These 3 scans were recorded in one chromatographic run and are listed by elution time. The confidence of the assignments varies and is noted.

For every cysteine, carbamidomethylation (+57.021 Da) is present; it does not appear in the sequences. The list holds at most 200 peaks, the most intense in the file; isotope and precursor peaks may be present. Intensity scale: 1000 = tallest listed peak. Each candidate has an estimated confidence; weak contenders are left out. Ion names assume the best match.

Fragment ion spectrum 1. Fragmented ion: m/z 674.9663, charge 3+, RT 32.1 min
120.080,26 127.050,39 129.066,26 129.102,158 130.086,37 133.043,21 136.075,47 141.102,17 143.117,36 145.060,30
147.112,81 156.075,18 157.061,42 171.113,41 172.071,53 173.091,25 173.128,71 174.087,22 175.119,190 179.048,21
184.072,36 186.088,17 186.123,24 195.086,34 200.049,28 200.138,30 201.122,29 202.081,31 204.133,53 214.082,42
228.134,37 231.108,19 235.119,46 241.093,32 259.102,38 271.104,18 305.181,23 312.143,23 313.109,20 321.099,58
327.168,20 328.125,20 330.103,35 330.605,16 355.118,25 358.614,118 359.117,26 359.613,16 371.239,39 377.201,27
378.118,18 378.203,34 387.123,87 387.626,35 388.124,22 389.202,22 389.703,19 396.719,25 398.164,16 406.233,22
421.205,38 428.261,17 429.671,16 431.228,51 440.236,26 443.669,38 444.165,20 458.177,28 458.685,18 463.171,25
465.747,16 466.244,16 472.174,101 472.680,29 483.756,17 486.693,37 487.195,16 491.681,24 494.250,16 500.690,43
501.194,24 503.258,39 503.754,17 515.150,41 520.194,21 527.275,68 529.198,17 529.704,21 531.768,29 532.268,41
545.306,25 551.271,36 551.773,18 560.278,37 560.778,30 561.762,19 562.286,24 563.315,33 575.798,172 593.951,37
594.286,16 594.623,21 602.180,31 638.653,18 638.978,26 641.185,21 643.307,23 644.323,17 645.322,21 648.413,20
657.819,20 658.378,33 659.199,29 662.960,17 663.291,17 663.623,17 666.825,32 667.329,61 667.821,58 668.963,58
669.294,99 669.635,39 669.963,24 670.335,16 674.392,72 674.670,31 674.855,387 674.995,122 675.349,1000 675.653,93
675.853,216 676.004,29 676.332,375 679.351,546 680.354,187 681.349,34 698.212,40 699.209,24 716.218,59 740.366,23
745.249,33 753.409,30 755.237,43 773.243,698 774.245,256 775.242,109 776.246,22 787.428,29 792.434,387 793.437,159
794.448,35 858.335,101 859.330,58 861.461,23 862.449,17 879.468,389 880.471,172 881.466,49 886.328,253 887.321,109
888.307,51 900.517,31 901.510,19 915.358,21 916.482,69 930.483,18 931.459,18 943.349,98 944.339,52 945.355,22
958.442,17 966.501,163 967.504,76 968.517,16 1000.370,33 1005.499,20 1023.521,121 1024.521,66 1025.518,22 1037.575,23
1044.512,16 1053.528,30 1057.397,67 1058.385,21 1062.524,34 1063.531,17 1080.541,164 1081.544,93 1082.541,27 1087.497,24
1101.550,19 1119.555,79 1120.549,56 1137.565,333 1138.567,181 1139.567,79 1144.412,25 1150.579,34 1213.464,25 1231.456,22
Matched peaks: 175.119 = y1+ +R, 371.239 = y3+ +PV, 186.123 = y3++, 428.261 = y4+ +G, 679.351 = y7+ +N(-17.03)GP, 792.434 = y8+ +I, 396.719 = y8++, 879.468 = y9+ +S, 440.236 = y9++, 966.501 = y10+ +S, 483.756 = y10++, 1023.521 = y11+ +G, 1080.541 = y12+ +G, 1137.565 = y13+ +G, 195.086 = b2+ +HG, 355.118 = b3+ +C, 515.150 = b4+ +C, 602.180 = b5+ +S, 659.199 = b6+ +G, 330.103 = b6++, 716.218 = b7+ +G, 358.614 = b7++, 773.243 = b8+ +G, 387.123 = b8++, 886.328 = b9+ +L, 443.669 = b9++, 943.349 = b10+ +G, 472.174 = b10++, 1000.370 = b11+ +G, 500.690 = b11++, 1057.397 = b12+ +G, 529.198 = b12++, 1144.412 = b13+ +S, 1231.456 = b14+ +S, 861.461 = y9-H2O+, 862.449 = y9-NH3+, 431.228 = y9-H2O++, 1005.499 = y11-H2O+, 503.258 = y11-H2O++, 1062.524 = y12-H2O+, 531.768 = y12-H2O++, 1119.555 = y13-H2O+, 560.278 = y13-H2O++, 641.185 = b6-H2O+, 321.099 = b6-H2O++, 698.212 = b7-H2O+, 755.237 = b8-H2O+, 378.118 = b8-H2O++, 463.171 = b10-H2O++, 491.681 = b11-H2O++, 520.194 = b12-H2O++, 745.249 = a8+, 858.335 = a9+, 915.358 = a10+, 668.963 = precursor-H2O+++, 669.294 = precursor-NH3+++, 127.050 = int. SG-H2O, 143.117 = int. GL-CO, 145.060 = int. SG, 171.113 = int. GL, 172.071 = int. GGG, 173.128 = int. SI-CO, 184.072 = int. SGG-H2O, 201.122 = int. SI, 202.081 = int. SGG, 228.134 = int. GGL, 259.102 = int. SGGG, 133.043 = immonium C(cam), 330.605 = b6++ 13C, 359.117 = b7++ 13C, 387.626 = b8++ 13C, 472.680 = b10++ 13C, 501.194 = b11++ 13C, 529.704 = b12++ 13C, 560.778 = y13-H2O++ 13C, 680.354 = y7+ 13C, 699.209 = b7-H2O+ 13C, 774.245 = b8+ 13C, 775.242 = b8+ 13C2, 776.246 = b8+ 13C3, 793.437 = y8+ 13C, 794.448 = y8+ 13C2, 880.471 = y9+ 13C, 881.466 = y9+ 13C2, 967.504 = y10+ 13C, 1024.521 = y11+ 13C, 1025.518 = y11+ 13C2, 1063.531 = y12-H2O+ 13C, 1081.544 = y12+ 13C, 1082.541 = y12+ 13C2, 1120.549 = y13-H2O+ 13C, 1138.567 = y13+ 13C, 1139.567 = y13+ 13C2
Shortlist:
- HGCCSGGGLGGGSSIN(-17.03)GPGPVR 70%

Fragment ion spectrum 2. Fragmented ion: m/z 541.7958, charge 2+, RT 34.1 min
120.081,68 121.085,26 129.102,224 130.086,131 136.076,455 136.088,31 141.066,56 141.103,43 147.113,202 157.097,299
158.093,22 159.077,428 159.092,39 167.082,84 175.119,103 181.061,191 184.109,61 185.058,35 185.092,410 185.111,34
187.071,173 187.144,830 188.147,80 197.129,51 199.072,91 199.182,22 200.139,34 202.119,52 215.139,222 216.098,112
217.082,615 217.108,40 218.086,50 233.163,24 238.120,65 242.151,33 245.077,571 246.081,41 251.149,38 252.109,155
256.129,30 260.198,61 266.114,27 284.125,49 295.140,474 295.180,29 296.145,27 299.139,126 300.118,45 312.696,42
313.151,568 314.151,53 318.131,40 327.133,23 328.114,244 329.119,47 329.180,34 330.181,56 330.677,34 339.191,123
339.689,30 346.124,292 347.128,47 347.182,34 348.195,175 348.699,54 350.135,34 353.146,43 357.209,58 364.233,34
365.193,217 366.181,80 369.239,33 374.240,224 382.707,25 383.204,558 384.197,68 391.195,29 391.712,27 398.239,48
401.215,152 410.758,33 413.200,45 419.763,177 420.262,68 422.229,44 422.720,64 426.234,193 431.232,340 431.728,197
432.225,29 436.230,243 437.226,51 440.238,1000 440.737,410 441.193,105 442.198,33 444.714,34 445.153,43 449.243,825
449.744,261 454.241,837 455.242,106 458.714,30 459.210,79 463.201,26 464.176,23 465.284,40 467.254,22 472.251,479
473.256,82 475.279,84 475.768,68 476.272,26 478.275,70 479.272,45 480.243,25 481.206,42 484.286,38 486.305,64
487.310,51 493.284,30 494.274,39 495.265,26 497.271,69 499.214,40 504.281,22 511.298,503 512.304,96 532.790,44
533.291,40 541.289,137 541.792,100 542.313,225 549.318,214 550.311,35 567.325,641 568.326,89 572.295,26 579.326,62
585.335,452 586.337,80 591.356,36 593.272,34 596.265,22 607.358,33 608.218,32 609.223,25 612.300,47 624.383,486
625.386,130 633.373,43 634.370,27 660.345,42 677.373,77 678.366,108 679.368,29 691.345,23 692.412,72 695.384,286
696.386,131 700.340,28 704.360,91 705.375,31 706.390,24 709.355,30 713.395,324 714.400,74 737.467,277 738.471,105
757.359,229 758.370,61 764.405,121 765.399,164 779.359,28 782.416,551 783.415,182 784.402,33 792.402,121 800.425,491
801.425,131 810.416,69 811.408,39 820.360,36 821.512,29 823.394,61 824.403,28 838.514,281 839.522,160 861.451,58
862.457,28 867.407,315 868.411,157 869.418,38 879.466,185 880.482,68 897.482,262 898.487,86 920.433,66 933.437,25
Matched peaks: 147.113 = y1+ +K, 260.198 = y2+ +L, 374.240 = y3+ +N, 511.298 = y4+ +H, 624.383 = y5+ +I, 312.696 = y5++, 737.467 = y6+ +L, 369.239 = y6++, 838.514 = y7+ +T, 419.763 = y7++, 484.286 = y8++ +E, 245.077 = b2+ +DE, 346.124 = b3+ +T, 459.210 = b4+ +L, 572.295 = b5+ +I, 709.355 = b6+ +H, 823.394 = b7+ +N, 129.102 = y1-H2O+, 130.086 = y1-NH3+, 357.209 = y3-NH3+, 494.274 = y4-NH3+, 607.358 = y5-NH3+, 410.758 = y7-H2O++, 475.279 = y8-H2O++, 475.768 = y8-NH3++, 328.114 = b3-H2O+, 441.193 = b4-H2O+, 691.345 = b6-H2O+, 217.082 = a2+, 318.131 = a3+, 532.790 = precursor-H2O++, 541.792 = precursor++, 364.233 = int. LIH, 365.193 = int. IHN, 465.284 = int. TLIH, 478.275 = int. LIHN, 218.086 = a2+ 13C, 246.081 = b2+ 13C, 329.119 = b3-H2O+ 13C, 347.128 = b3+ 13C, 420.262 = y7++ 13C, 442.198 = b4-H2O+ 13C, 476.272 = y8-NH3++ 13C, 512.304 = y4+ 13C, 533.291 = precursor-H2O++ 13C, 625.386 = y5+ 13C, 738.471 = y6+ 13C, 824.403 = b7+ 13C, 839.522 = y7+ 13C
Shortlist:
- DETLIHNLK 99%
Backbone bonds with an ion: 8 of 8; Residues whose order the peaks leave open: none

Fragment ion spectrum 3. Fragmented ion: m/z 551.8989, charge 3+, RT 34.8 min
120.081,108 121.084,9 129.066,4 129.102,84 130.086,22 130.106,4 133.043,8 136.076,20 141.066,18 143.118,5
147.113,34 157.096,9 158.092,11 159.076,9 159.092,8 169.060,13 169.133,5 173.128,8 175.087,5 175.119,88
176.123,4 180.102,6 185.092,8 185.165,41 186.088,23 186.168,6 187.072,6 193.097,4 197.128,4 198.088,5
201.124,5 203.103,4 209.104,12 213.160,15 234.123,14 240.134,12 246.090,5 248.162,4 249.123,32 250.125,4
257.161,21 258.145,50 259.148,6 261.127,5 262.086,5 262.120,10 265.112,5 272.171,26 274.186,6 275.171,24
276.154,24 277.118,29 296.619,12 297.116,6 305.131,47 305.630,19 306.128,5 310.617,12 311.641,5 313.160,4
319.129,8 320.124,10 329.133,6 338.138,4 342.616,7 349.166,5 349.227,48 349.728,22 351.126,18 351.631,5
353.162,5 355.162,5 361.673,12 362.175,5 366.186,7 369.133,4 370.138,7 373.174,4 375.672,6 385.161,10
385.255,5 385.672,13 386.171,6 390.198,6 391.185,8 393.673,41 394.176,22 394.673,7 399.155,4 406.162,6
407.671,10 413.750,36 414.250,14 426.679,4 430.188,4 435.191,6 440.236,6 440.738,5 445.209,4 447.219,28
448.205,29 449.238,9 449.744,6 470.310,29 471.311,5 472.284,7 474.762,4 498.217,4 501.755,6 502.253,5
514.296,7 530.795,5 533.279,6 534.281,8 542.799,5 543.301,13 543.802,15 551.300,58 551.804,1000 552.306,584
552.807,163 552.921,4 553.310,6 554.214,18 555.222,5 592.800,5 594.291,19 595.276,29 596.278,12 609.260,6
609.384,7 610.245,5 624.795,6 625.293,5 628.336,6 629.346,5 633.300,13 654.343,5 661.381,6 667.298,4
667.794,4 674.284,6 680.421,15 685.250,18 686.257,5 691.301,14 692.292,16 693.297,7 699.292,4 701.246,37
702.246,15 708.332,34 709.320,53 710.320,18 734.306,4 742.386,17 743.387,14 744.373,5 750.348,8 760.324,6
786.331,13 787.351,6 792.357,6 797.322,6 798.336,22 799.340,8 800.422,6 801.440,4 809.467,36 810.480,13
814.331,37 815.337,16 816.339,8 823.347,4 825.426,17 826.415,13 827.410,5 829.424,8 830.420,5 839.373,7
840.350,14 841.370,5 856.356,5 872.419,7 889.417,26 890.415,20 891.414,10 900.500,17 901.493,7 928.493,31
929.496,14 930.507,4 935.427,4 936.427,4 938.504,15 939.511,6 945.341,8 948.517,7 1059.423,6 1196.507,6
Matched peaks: 147.113 = y1+ +K, 275.171 = y2+ +Q, 390.198 = y3+ +D, 447.219 = y4+ +G, 594.291 = y5+ +F, 709.320 = y6+ +N(+0.98), 355.162 = y6++, 840.350 = y7+ +M, 699.292 = y11++, 186.088 = b2+ +AN, 554.214 = b5+ +AHC, 701.246 = b6+ +M(+15.99), 351.126 = b6++, 814.331 = b7+ +L, 407.671 = b7++, 129.102 = y1-H2O+, 130.086 = y1-NH3+, 257.161 = y2-H2O+, 258.145 = y2-NH3+, 373.174 = y3-NH3+, 430.188 = y4-NH3+, 691.301 = y6-H2O+, 692.292 = y6-NH3+, 935.427 = y8-H2O+, 1196.507 = y10-CH4SO+, 169.060 = b2-NH3+, 342.616 = b6-NH3++, 399.155 = b7-NH3++, 158.092 = a2+, 320.124 = int. N(+0.98)FG, 369.133 = int. AHC, 120.081 = immonium F, 133.043 = immonium C(cam), 121.084 = immonium F 13C, 130.106 = y1-H2O+ 13C, 259.148 = y2-NH3+ 13C, 351.631 = b6++ 13C, 555.222 = b5+ 13C, 693.297 = y6-NH3+ 13C, 702.246 = b6+ 13C, 710.320 = y6+ 13C, 815.337 = b7+ 13C, 816.339 = b7+ 13C2, 936.427 = y8-H2O+ 13C
Shortlist:
- ANAHCM(+15.99)LMN(+0.98)FGDQK 80%
- ANAHCM(+15.99)LMNFGDQ(+0.98)K 10%

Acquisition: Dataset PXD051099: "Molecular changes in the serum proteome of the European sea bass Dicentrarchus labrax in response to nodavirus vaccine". Species sampled: Dicentrarchus labrax. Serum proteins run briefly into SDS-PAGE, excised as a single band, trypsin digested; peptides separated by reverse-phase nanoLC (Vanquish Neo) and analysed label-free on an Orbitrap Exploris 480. Conditions of this sample: material: blood serum. Digestion was done with trypsin. For these measurements the instrument was Orbitrap Exploris 480.